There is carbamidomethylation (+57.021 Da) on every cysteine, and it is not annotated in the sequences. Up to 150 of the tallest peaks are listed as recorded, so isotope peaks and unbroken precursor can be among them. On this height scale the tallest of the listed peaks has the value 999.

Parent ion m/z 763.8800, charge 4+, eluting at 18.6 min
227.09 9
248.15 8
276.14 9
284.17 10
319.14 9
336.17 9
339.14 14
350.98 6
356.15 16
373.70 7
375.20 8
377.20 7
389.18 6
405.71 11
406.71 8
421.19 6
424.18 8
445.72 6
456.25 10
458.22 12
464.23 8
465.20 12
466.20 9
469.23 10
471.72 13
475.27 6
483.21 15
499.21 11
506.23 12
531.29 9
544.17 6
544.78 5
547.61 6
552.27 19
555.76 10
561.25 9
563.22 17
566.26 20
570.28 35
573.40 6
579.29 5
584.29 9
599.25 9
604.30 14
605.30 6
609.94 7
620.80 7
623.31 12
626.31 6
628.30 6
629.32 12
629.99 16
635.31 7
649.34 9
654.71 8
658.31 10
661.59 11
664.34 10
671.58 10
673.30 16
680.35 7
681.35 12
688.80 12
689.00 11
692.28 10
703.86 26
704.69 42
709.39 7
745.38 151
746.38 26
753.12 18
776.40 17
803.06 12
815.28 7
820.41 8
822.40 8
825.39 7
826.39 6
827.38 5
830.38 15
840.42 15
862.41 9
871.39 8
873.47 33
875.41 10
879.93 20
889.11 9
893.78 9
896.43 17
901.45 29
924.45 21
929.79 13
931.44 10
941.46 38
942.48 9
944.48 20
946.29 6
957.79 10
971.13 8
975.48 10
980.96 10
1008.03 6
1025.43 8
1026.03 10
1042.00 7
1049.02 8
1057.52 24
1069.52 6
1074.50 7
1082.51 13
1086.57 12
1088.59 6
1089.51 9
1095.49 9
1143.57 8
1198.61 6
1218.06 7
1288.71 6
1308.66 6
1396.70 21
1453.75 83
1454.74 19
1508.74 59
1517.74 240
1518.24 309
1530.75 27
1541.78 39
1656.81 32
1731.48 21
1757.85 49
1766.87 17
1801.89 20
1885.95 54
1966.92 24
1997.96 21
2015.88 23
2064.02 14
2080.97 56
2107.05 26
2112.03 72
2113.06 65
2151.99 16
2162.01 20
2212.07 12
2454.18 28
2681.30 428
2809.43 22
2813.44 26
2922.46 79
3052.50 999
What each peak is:
ion	m/z
y3 +ETK	377.20
y7	745.38
y8 +K	873.47
y10 +NV	1086.57
y15	1541.78
y16 +D	1656.81
y17 +T	1757.85
y18 +K	1885.95
y18+++	629.32
y20 +PE	2112.03
y20+++	704.69
y25	2681.30
y26 +K	2809.43
b7	840.42
b8 +T	941.46
b10++ +PE	584.29
b12 +KT	1396.70
b16	1766.87
b18 +AE	1966.92
b19 +N	2080.97
y11-NH3	1198.61
y16-NH3++	820.41
y19-NH3	1997.96
b7-H2O	822.40
b16-NH3++	875.41
b20-H2O	2162.01
parent	3052.50
internal TPEK	456.25
internal PEEI	469.23
internal PEEIT	570.28
internal PEKTDS	658.31
y7 iso1	746.38
Best hit: ENKPEEITPEKTDSPAAENVKPAAEETK (fairly confident)
PTMs: none; Precursor mass error: +0.8 ppm; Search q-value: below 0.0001; Organism: Flavobacterium johnsoniae; Neutral mass: 3051.491 Da

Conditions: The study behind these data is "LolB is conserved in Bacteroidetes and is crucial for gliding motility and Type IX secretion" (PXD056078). Sampled organism(s): Flavobacterium johnsoniae. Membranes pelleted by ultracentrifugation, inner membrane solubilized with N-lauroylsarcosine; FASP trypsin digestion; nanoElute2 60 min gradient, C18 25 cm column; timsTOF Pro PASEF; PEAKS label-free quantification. enzyme=trypsin. Instrument used: timsTOF Pro.